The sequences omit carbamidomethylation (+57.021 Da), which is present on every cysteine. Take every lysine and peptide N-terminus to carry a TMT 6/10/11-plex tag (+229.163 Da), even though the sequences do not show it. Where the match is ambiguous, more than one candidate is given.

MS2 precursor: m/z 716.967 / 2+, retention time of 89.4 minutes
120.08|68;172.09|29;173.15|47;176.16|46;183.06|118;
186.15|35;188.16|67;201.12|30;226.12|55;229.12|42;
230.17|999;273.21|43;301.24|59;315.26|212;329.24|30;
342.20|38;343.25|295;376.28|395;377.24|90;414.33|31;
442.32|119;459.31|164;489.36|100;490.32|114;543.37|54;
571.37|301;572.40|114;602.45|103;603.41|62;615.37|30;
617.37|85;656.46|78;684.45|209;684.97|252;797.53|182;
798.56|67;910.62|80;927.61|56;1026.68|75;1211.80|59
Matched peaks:
230.17	tag ion
315.26	a1
342.20	int VEI
343.25	b1
376.28	y1
414.33	a2
442.32	b2
459.31	y2-CH4SO
543.37	a3
571.37	b3
656.46	a4
684.45	b4
684.97	precursor-CH4SO^2
797.53	b5
910.62	b6
927.61	y6-CH4SO
1026.68	y7-CH4SO
Top candidate: IVEILLM(+15.99)K
Match confidence: almost certain
Modifications: oxidation on M7
Molecular formula: C61[13C]8H123N11[15N]2O16S
Monoisotopic mass: 1431.9141 Da
Share of listed intensity explained: 70%
Bonds covered: 7 of 7
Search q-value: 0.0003
Precursor neutral mass: 1431.919 Da
Order taken from the database: none

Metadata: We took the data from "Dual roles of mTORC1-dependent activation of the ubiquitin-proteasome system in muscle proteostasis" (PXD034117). Biological source: Mus musculus. Sample details: material: skeletal muscle. The proteins were cleaved with trypsin. For these measurements the instrument was Q Exactive HF.